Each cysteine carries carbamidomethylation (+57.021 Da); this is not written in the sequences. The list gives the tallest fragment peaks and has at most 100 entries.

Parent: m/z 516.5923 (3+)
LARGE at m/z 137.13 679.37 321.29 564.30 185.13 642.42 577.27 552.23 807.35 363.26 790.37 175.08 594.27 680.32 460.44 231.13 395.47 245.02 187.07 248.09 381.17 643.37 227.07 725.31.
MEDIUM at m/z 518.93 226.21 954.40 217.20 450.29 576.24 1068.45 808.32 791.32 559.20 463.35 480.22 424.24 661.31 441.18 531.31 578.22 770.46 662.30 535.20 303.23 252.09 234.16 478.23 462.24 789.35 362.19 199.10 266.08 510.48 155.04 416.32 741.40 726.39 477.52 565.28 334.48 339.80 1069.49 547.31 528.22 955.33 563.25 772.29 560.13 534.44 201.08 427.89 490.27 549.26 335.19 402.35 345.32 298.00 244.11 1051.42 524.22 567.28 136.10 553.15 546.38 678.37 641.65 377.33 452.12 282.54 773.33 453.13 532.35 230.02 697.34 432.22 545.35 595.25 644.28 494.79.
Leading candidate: K(+8)EDVNFQDNEK(+8)R(+10), probability 0.99
Elemental formula: C45[13C]18H100N12[15N]8O24
Explained intensity: 36%
Bond coverage: 10 of 11
Protein's organism: Homo sapiens
Observed mass: 1546.755 Da
Residues whose order the peaks leave open: K1-E2
Peak identities:
mz,ion
185.13,y1
248.09,b2-H2O
266.08,b2
303.23,y2-H2O
321.29,y2
381.17,b3
432.22,y3-H2O
450.29,y3
462.24,b4-H2O
480.22,b4
547.31,y4-NH3
564.30,y4
565.28,y4 M+1
576.24,b5-H2O
577.27,b5-NH3
578.22,b5-NH3 M+1
594.27,b5
595.25,b5 M+1
661.31,y5-H2O
679.37,y5
680.32,y5 M+1
741.40,b6
807.35,y6
808.32,y6 M+1
954.40,y7
955.33,y7 M+1
1068.45,y8
1069.49,y8 M+1

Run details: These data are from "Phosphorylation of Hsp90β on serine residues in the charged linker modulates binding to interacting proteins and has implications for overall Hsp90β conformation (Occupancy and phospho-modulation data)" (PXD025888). The sample was taken from Homo sapiens. Acquisition was done on Orbitrap Fusion. MS2 resolution: low (0.5 m/z tolerance).